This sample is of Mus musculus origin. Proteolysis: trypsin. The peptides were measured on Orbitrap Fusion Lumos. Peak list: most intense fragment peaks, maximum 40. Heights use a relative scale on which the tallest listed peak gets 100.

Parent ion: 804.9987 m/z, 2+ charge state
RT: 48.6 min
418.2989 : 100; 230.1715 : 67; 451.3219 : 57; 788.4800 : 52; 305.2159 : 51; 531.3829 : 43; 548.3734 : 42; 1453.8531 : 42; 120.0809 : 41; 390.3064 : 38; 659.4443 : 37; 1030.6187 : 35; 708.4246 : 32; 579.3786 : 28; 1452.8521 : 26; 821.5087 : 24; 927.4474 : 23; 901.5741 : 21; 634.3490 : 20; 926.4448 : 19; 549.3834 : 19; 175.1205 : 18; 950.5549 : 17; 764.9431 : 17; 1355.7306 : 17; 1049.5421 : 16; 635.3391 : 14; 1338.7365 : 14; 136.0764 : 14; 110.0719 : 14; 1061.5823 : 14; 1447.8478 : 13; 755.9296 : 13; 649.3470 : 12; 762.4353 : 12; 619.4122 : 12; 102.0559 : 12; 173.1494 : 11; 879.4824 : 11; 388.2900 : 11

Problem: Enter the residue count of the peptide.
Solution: Residue count: 8.

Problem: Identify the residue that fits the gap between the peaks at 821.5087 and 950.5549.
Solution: It works out to 129.0462, which fits glutamate (E) (residue mass 129.0426).

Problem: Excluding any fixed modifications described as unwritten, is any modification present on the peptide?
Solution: Yes, the peptide is modified: a TMTpro tag on the N-terminus and a TMTpro tag on K8.

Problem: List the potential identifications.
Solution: [+304.2071]-LLQELEQK[+304.2071], probability 99%

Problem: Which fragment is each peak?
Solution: b1 = 418.30 | y1 = 451.32 | b4 = 788.48 | whole tag = 305.22 | b2 = 531.38 | a1 = 390.31 | b3 = 659.44 | b6 = 1030.62 | y3 = 708.42 | y2 = 579.38 | y4 = 821.51 | b5 = 901.57 | y5 = 950.55 | y6-NH3 = 1061.58 | imm. E = 102.06